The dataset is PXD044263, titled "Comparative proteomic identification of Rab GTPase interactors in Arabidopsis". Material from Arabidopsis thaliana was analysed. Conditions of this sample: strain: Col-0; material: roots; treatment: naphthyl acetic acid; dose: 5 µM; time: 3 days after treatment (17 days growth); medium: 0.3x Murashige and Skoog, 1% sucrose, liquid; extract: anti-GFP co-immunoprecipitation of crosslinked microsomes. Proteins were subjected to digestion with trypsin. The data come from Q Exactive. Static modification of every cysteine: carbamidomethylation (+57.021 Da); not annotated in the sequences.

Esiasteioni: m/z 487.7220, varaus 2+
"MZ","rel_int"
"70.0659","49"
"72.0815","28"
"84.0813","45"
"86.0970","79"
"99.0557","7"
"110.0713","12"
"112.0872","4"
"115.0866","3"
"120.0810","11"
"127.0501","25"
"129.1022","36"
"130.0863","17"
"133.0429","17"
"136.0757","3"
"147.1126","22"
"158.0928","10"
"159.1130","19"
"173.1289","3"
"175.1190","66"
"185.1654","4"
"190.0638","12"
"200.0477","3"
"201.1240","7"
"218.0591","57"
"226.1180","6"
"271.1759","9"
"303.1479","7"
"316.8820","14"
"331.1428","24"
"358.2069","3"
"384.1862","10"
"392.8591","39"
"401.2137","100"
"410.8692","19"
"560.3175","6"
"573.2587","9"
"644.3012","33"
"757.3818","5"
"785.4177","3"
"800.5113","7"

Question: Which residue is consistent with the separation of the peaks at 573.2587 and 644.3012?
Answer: A residue mass of 71.0371, that of alanine (A), matches the observed gap of 71.0425.

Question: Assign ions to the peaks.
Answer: 175.12: y1, 401.21: y3, 573.26: y5, 644.30: y6, 757.38: y7, 218.06: b2, 331.14: b3, 158.09: y1-NH3, 384.19: y3-NH3, 200.05: b2-H2O, 133.04: a1, 190.06: a2, 303.15: a3, 70.07: immonium P, 86.10: immonium L/I, 112.09: immonium R-NH3

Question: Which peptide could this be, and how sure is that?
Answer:
- CGIAGDPER, probability 0.99

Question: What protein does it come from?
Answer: Phospholipase D delta (PLDDELTA, Q9C5Y0), residues 187 to 195; the same sequence is also encoded elsewhere (other genes: 1).

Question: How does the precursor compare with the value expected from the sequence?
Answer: Taking 487.7216 as the calculated m/z, the error equals +0.7 ppm.

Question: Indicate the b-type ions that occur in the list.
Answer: b2 and b3.